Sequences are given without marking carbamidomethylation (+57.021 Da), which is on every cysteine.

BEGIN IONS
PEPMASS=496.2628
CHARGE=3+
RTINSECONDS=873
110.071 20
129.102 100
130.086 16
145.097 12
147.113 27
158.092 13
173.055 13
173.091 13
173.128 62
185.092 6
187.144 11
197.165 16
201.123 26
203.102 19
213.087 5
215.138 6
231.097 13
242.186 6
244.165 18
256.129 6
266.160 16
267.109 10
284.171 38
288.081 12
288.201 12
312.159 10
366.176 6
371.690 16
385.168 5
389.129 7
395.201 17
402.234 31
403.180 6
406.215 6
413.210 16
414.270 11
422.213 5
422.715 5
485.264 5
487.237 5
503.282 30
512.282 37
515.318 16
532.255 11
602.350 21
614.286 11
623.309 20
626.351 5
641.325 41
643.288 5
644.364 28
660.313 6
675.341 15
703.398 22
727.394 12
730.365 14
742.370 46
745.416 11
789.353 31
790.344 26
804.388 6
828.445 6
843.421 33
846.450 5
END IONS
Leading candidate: KITATETTEVEHK - very strong, 99%
Modifications: none
Theoretical neutral mass: 1485.7675 Da
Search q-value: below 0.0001
Observed mass: 1485.767 Da
Order not shown by the fragments: K1-I2, T3-A4
Matched peaks: 110.071 imm. H | 129.102 y1-H2O | 130.086 y1-NH3 | 145.097 int TA-CO | 147.113 y1 | 173.091 int TA | 185.092 int TT-H2O | 187.144 int IT-CO | 203.102 int TT | 213.087 int TE-H2O | 215.138 int IT | 231.097 int TE | 242.186 b2 | 266.160 y2-H2O | 267.109 int EH | 284.171 y2 | 312.159 y5-H2O 2+ | 366.176 int VEH | 371.690 y6 2+ | 395.201 y3-H2O | 403.180 int TATE | 413.210 y3 | 414.270 b4 | 422.213 y7 2+ | 422.715 y7 2+ 13C | 512.282 y4 | 515.318 b5 | 626.351 b6-H2O | 641.325 y5 | 644.364 b6 | 727.394 b7-H2O | 742.370 y6 | 828.445 b8-H2O | 843.421 y7 | 846.450 b8
Likely also present: DGDTVTPGTK (2+, m/z 495.74): 173.055 b2 | 288.081 b3 | 389.129 b4 | 402.234 y4 | 503.282 y5 | 602.350 y6 | 703.398 y7

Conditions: The sample under study is from Nasonia vitripennis. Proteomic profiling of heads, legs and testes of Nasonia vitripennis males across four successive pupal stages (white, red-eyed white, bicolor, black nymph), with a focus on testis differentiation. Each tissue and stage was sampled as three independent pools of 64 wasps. The digestion used trypsin. The data come from Q Exactive HF.